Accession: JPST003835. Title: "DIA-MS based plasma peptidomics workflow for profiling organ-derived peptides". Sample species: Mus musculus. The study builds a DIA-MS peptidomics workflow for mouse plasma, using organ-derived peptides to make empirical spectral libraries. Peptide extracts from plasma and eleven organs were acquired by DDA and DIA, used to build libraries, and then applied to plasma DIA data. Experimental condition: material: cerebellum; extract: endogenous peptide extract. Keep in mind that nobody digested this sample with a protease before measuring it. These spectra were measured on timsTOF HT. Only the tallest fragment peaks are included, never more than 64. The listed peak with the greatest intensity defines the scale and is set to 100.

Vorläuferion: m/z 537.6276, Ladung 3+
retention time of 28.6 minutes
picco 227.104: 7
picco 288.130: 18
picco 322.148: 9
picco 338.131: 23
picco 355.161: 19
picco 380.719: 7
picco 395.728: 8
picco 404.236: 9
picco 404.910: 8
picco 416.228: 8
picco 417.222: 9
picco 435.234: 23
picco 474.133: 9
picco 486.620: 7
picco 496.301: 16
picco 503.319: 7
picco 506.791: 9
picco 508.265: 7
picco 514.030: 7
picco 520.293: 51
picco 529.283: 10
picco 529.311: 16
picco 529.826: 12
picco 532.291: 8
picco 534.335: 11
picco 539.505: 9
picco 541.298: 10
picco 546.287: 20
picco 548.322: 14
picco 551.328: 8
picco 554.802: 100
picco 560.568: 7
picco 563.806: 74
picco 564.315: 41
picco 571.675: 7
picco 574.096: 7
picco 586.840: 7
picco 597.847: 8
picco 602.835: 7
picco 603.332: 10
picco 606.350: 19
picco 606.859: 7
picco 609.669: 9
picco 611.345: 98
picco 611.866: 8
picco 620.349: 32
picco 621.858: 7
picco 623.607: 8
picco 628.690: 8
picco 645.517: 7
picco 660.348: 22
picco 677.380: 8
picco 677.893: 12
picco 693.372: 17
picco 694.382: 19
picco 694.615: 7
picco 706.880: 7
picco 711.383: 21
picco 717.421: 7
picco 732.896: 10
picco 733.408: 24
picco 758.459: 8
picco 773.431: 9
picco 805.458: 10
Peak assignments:
- b2, 288.130
- PHS internal, 322.148
- y3-NH3, 355.161
- b3, 416.228
- LPHS internal, 435.234
- b8++, 520.293
- b4, 529.311
- b9-H2O++, 554.802
- b9++, 563.806
- b10-H2O++, 611.345
- b10++, 620.349
- b11-NH3++, 660.348
- b12++, 732.896
- b6, 805.458
Match: WTKIYLPHSLPQQ (98%)
PTMs: none | Calculated monoisotopic mass: 1609.8617 Da | Error: -0.4 ppm | Share of listed intensity explained: 48% | Bond coverage: 8 of 12 | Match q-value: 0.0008 | Species: Mus musculus | Neutral mass: 1609.861 Da | Order taken from the database: W1-T2, Y5-L6, P7-H8, P11-Q12